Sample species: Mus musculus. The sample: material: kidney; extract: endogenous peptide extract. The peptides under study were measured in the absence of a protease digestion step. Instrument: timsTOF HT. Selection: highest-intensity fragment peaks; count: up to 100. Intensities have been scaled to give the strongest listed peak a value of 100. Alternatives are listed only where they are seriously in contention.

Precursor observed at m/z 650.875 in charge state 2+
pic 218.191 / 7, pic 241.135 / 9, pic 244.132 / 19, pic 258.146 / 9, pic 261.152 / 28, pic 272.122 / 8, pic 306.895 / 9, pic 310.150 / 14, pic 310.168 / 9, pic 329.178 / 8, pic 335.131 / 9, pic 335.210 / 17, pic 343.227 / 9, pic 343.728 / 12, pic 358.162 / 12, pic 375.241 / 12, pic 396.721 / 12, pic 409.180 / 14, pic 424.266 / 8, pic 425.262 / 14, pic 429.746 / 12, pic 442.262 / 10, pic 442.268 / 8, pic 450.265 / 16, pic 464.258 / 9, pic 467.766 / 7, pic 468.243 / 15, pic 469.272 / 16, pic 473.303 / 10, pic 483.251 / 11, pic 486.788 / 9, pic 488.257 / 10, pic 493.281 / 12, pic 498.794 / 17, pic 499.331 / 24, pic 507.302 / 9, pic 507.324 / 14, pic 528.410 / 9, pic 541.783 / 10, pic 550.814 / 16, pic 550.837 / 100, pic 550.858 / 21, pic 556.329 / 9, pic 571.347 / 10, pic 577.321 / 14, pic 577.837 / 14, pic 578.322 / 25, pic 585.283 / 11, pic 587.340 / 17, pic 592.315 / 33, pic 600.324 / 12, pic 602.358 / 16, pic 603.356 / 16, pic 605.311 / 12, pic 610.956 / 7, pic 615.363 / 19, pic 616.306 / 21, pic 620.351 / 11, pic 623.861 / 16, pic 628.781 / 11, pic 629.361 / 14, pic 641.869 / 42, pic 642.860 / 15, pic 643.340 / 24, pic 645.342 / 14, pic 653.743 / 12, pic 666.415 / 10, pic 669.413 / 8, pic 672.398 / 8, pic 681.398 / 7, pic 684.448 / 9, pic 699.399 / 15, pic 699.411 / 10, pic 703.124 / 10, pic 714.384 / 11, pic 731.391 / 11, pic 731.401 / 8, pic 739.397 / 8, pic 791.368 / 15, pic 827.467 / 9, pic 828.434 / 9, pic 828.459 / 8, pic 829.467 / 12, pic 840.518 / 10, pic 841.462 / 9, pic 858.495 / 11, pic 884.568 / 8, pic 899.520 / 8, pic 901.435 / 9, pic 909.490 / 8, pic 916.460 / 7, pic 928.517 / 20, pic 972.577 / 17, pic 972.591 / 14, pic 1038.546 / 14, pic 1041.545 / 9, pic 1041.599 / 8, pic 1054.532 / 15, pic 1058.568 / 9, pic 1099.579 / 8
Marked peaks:
- y2 +NK, 261.152
- y4 +VI, 473.303
- y5 +E, 602.358
- y6 +E, 731.391
- y8 +LK, 972.577
- y8++, 486.788
- y9++ +K, 550.837
- y10++ +E, 615.363
- b3 +AEK, 329.178
- b4 +L, 442.268
- b6 +KE, 699.399
- b7 +E, 828.434
- b8++ +V, 464.258
- y2-NH3, 244.132
- y7-H2O, 841.462
- b6-H2O, 681.398
- b8-H2O, 909.490
- prec-H2O++, 641.869
- internal EEV, 358.162
Best hit: AEKLKEEVINK - secure
PTMs: none | Intensity explained: 26% | Cleavages seen: 9 of 10 | Residues the ladder does not order: N10-K11